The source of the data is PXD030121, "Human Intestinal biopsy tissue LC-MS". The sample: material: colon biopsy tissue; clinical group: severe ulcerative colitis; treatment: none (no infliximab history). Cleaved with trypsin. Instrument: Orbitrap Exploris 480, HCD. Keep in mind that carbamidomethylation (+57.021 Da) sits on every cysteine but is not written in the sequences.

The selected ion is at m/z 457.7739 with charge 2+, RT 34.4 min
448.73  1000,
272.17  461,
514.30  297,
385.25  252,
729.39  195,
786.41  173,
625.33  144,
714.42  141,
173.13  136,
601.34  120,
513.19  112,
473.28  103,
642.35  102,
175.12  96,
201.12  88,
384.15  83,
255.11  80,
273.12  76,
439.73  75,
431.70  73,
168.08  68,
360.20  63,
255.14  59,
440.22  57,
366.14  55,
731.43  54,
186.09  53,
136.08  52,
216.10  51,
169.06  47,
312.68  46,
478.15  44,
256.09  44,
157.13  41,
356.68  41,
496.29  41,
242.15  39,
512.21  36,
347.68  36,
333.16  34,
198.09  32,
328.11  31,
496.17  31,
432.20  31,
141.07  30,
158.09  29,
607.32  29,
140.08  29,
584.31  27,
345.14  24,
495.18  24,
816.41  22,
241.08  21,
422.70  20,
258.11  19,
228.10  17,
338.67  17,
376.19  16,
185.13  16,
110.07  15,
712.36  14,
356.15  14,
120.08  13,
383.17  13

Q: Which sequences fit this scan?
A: SLLQIGQR (fairly confident, 85%); or SLLKNSPR (doubtful, 10%)

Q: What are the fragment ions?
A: 158.09 is y1-NH3, 173.13 is a2, 175.12 is y1, 201.12 is b2, 360.20 is y3, 473.28 is y4, 584.31 is y5-NH3, 601.34 is y5, 714.42 is y6

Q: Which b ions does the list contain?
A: b2.

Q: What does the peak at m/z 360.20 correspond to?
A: It is y3 at m/z 360.20: the last 3 residues (GQR), charge 1+.

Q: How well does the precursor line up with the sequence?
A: The calculated m/z comes out at 457.7745, for an error of -1.4 ppm.

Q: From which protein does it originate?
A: Calcium-activated chloride channel regulator 1 (CLCA1, A8K7I4), residues 298 to 305.